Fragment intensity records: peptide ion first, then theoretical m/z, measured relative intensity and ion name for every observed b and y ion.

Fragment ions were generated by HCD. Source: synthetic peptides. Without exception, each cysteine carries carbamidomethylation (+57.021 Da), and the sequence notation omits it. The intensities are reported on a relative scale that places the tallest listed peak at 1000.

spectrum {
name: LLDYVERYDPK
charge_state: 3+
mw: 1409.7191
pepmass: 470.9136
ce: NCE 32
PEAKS
147.113 / 148 [y1]
227.175 / 74 [b2]
244.166 / 1000 [y2]
342.202 / 36 [b3]
445.243 / 3 [b7++]
505.266 / 4 [b4]
535.269 / 8 [y8++]
592.783 / 31 [y9++]
649.325 / 23 [y10++]
678.357 / 10 [y5]
807.400 / 20 [y6]
906.468 / 26 [y7]
1069.531 / 10 [y8]
1184.558 / 7 [y9]
}

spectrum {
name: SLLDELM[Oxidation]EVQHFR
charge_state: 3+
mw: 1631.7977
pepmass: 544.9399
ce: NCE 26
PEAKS
175.119 / 12 [y1]
201.123 / 240 [b2]
314.207 / 26 [b3]
322.187 / 18 [y2]
343.690 / 2 [y5++]
408.212 / 3 [y6++]
429.234 / 7 [b4]
459.246 / 26 [y3]
481.729 / 30 [y7++]
538.271 / 68 [y8++]
558.277 / 2 [b5]
587.305 / 36 [y4]
602.793 / 109 [y9++]
660.306 / 435 [y10++]
686.373 / 18 [y5]
716.848 / 1000 [y11++]
773.390 / 11 [y12++]
815.416 / 23 [y6]
818.396 / 3 [b7]
962.451 / 23 [y7]
1075.535 / 5 [y8]
}

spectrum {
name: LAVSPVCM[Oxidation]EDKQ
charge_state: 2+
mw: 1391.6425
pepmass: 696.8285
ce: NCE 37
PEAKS
147.076 / 159 [y1]
185.128 / 1000 [b2]
275.171 / 122 [y2]
284.197 / 168 [b3]
371.229 / 84 [b4]
390.198 / 65 [y3]
413.657 / 14 [y6++]
463.191 / 5 [y7++]
468.282 / 12 [b5]
511.718 / 213 [y8++]
519.241 / 55 [y4]
555.234 / 50 [y9++]
666.276 / 88 [y5]
826.307 / 243 [y6]
925.375 / 83 [y7]
1022.428 / 300 [y8]
1109.460 / 195 [y9]
1208.529 / 34 [y10]
1279.566 / 16 [y11]
}

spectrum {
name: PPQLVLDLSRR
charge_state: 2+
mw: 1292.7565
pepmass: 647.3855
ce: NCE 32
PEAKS
175.119 / 529 [y1]
195.113 / 32 [b2]
323.171 / 105 [b3]
331.220 / 14 [y2]
418.252 / 14 [y3]
429.761 / 5 [y7++]
436.255 / 114 [b4]
486.303 / 16 [y8++]
531.336 / 334 [y4]
535.324 / 123 [b5]
550.333 / 184 [y9++]
560.330 / 38 [b10++]
598.859 / 1000 [y10++]
646.363 / 61 [y5]
648.408 / 54 [b6]
759.447 / 77 [y6]
763.435 / 286 [b7]
858.516 / 48 [y7]
876.519 / 11 [b8]
963.551 / 8 [b9]
971.600 / 37 [y8]
1099.658 / 29 [y9]
1119.652 / 164 [b10]
1196.711 / 25 [y10]
}

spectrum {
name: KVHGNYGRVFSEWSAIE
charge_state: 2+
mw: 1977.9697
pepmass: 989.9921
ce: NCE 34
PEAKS
148.060 / 381 [y1]
261.145 / 418 [y2]
365.230 / 492 [b3]
612.306 / 140 [y10++]
687.849 / 580 [b12++]
699.357 / 178 [b6]
756.379 / 136 [b7]
780.889 / 331 [b13++]
824.405 / 668 [b14++]
859.924 / 1000 [b15++]
876.410 / 240 [y15++]
916.466 / 380 [b16++]
925.945 / 257 [y16++]
1374.691 / 245 [b12]
1614.755 / 169 [y14]
}

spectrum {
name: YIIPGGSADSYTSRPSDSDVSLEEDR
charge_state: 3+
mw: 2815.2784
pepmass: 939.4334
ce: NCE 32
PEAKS
175.119 / 235 [y1]
277.155 / 722 [b2]
290.146 / 101 [y2]
390.239 / 31 [b3]
419.188 / 55 [y3]
487.292 / 10 [b4]
548.231 / 22 [y4]
661.315 / 20 [y5]
748.347 / 59 [y6]
796.363 / 27 [y14++]
846.887 / 62 [y15++]
847.416 / 251 [y7]
928.419 / 60 [y16++]
962.443 / 9 [y8]
971.935 / 437 [y17++]
1029.448 / 135 [y18++]
1049.475 / 199 [y9]
1064.967 / 89 [y19++]
1108.483 / 65 [y20++]
1136.994 / 164 [y21++]
1164.501 / 13 [y10]
1165.504 / 411 [y22++]
1214.031 / 1000 [y23++]
1251.534 / 9 [y11]
1270.573 / 79 [y24++]
1348.586 / 80 [y12]
}

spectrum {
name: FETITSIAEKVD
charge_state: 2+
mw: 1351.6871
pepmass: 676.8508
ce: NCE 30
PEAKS
134.045 / 188 [y1]
233.113 / 251 [y2]
277.118 / 1000 [b2]
361.208 / 324 [y3]
378.166 / 666 [b3]
490.251 / 204 [y4]
491.250 / 87 [b4]
560.798 / 48 [b10++]
561.288 / 467 [y5]
592.298 / 86 [b5]
674.372 / 188 [y6]
761.404 / 431 [y7]
862.452 / 837 [y8]
863.451 / 290 [b8]
975.536 / 235 [y9]
1076.583 / 578 [y10]
1120.589 / 112 [b10]
}

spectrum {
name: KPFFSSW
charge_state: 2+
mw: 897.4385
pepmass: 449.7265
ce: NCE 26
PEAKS
205.097 / 789 [y1]
226.155 / 147 [b2]
292.129 / 271 [y2]
347.682 / 8 [b6++]
373.223 / 102 [b3]
379.161 / 41 [y3]
520.292 / 166 [b4]
526.230 / 28 [y4]
607.324 / 229 [b5]
673.298 / 20 [y5]
694.356 / 1000 [b6]
770.351 / 11 [y6]
}

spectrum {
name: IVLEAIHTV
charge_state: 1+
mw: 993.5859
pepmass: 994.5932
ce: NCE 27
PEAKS
356.193 / 1000 [y3]
455.286 / 117 [b4]
469.277 / 135 [y4]
526.324 / 641 [b5]
540.314 / 134 [y5]
639.408 / 370 [b6]
669.357 / 130 [y6]
776.466 / 774 [b7]
782.441 / 136 [y7]
877.514 / 821 [b8]
}

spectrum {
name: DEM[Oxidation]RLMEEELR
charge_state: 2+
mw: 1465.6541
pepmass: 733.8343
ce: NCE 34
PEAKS
175.119 / 910 [y1]
245.077 / 147 [b2]
288.203 / 1000 [y2]
417.246 / 187 [y3]
538.282 / 59 [y8++]
546.288 / 261 [y4]
611.800 / 252 [y9++]
675.331 / 187 [y5]
676.321 / 356 [y10++]
806.371 / 321 [y6]
919.455 / 275 [y7]
1050.423 / 66 [b8]
1179.466 / 104 [b9]
}

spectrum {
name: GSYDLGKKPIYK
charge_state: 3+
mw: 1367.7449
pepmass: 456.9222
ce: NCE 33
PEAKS
145.061 / 357 [b2]
147.113 / 579 [y1]
260.660 / 124 [y4++]
310.176 / 585 [y2]
324.708 / 24 [y5++]
388.755 / 44 [y6++]
417.266 / 333 [y7++]
423.151 / 37 [b4]
423.260 / 63 [y3]
473.808 / 672 [y8++]
520.313 / 875 [y4]
531.321 / 1000 [y9++]
612.853 / 858 [y10++]
648.408 / 311 [y5]
656.369 / 87 [y11++]
776.503 / 81 [y6]
833.524 / 534 [y7]
946.608 / 140 [y8]
1061.635 / 95 [y9]
}

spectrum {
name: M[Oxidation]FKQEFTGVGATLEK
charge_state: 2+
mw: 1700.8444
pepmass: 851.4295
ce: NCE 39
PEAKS
147.113 / 1000 [y1]
276.155 / 613 [y2]
295.111 / 224 [b2]
389.239 / 782 [y3]
423.206 / 156 [b3]
490.287 / 691 [y4]
618.346 / 789 [y6]
774.436 / 459 [y8]
875.483 / 179 [y9]
985.445 / 180 [b8]
}